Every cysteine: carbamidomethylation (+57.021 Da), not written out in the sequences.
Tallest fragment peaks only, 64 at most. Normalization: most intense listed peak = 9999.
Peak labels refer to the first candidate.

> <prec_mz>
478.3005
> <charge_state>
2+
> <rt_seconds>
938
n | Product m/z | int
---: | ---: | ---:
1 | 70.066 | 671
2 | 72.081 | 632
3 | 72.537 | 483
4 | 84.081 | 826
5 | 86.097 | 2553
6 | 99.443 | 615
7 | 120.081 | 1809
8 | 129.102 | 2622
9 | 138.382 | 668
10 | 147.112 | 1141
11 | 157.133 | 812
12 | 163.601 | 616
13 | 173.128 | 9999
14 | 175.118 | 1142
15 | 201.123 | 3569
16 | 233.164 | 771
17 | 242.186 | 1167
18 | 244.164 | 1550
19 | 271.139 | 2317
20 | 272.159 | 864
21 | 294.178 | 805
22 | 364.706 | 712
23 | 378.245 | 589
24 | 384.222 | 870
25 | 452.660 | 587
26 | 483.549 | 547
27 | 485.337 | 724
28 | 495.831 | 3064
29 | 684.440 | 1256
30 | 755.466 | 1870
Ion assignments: 147.112 y1 +K | 244.164 y2 +P | 485.337 y4 +LK | 684.440 y6 +AQ | 755.466 y7 +A | 378.245 y7²⁺ | 201.123 b2 +SL | 272.159 b3 +A | 129.102 y1-H2O | 173.128 a2 | 242.186 internal LK | 271.139 internal AAQ | 384.222 internal LAAQ | 70.066 Imm-P | 84.081 Imm-K-NH3 | 86.097 Imm-L/I
Best match: SLAAQLKPK
Confidence: 99%
Modifications: none | Molecular formula: C43H78N12O12 | Monoisotopic mass: 954.5862 Da | Error: +0.2 ppm | Share of listed intensity explained: 71% | Bond coverage: 5 of 8 | From protein: Oxidoreductase (ASPBRDRAFT_176417, A0A1L9UMG6) | Position in protein: 218-226 | Organism: Aspergillus brasiliensis

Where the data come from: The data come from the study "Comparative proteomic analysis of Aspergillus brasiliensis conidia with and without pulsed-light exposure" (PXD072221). The sample is from Aspergillus brasiliensis CBS 101740. The digest was prepared with trypsin. Recorded on Q Exactive HF.